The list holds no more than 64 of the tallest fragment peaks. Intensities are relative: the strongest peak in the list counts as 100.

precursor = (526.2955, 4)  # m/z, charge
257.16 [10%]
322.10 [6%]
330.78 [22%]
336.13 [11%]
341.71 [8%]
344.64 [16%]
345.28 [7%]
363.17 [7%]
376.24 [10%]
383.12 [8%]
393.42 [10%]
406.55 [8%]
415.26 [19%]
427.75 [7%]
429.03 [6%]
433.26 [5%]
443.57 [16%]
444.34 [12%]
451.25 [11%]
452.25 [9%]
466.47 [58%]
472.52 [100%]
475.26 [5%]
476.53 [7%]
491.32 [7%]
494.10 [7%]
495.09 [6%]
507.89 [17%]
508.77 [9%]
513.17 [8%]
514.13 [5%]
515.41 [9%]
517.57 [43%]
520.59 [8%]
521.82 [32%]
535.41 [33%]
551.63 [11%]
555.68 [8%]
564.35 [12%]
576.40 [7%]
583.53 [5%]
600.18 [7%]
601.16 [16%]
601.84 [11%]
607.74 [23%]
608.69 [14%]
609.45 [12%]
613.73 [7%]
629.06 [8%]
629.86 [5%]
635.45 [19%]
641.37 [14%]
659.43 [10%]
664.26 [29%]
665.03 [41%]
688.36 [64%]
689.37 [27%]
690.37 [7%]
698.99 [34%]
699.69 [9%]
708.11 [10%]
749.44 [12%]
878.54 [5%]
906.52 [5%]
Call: YTRPGLPTFSQEVLHK[TMT6plex]
Chance of being right: 0.99
Next best: -
Molecular formula: C94[13C]4H153N24[15N]O26
Precursor mass error: +0.3 ppm
Intensity explained: 35%
Bonds covered: 6 of 15
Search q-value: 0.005
Protein: Zinc finger protein 512 (ZNF512, Q96ME7)
Peak assignments: 257.16 -> y2++, 344.64 -> b6++, 376.24 -> y1+, 393.42 -> b7++ or a3+, 427.75 -> y5++, 472.52 -> y10+++, 517.57 -> b9++, 521.82 -> p-H2O++++, 535.41 -> y7++, 659.43 -> y9++, 688.36 -> b6+, 708.11 -> y10++

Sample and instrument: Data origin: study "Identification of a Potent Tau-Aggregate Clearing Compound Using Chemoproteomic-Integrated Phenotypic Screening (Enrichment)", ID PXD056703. The sample was obtained from Homo sapiens. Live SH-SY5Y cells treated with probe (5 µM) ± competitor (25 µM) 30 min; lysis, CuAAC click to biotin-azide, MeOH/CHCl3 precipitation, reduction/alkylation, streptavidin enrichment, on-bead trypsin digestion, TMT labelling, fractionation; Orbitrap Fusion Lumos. Sample conditions: strain: SH-SY5Y; material: cell lysate; extract: streptavidin enrichment of probe-labelled proteins. The protein sample was treated with trypsin for digestion. Spectra were recorded on Orbitrap Fusion Lumos using CID fragmentation. Fragment m/z values are accurate only to about 0.5.